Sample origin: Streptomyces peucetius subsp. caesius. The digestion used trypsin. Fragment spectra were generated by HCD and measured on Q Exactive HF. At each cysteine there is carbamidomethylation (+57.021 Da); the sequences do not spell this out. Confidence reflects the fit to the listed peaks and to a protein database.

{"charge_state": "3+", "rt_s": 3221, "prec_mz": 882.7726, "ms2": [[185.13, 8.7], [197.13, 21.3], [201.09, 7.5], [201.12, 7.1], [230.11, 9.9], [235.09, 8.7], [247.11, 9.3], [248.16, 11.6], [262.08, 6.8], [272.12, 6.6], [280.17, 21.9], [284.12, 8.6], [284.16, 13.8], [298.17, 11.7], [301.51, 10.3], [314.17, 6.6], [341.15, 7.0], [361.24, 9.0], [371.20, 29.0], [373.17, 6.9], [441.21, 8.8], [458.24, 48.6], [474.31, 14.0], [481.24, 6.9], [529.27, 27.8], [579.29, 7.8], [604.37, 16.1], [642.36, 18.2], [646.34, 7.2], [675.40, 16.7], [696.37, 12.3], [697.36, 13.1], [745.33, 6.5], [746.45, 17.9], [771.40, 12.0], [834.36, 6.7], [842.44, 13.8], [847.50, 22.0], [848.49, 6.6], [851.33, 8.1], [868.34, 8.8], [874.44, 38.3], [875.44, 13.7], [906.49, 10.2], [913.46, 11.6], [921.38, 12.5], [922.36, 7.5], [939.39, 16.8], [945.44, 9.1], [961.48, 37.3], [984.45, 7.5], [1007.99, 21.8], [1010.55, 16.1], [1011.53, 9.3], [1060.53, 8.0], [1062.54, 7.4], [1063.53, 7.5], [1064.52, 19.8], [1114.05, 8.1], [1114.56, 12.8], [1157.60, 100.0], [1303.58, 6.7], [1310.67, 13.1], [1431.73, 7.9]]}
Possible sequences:
  LAEATGPGESAYTQLPVSPMGDVVTR: fairly confident
PTMs: none; Molecular formula: C114H184N30O40S; Precursor mass error: -1.8 ppm; Explained intensity: 33%; Bonds covered: 10 of 25; Protein: Homoserine dehydrogenase (OGH68_24980, A0ABY6IKF8); Position in protein: 325-350; Species: Streptomyces peucetius; Neutral mass: 2645.296 Da
What each peak is: {"185.13": "b2", "230.11": "int. ATG", "272.12": "int. AEA", "284.12": "int. PGE", "284.16": "int. PVS", "314.17": "b3", "341.15": "int. GPGE", "373.17": "int. AEAT", "474.31": "y4", "481.24": "y9^2+", "579.29": "y11^2+", "646.34": "y6", "697.36": "b8", "874.44": "y8", "961.48": "y9", "984.45": "b11", "1060.53": "y10", "1157.60": "y11"}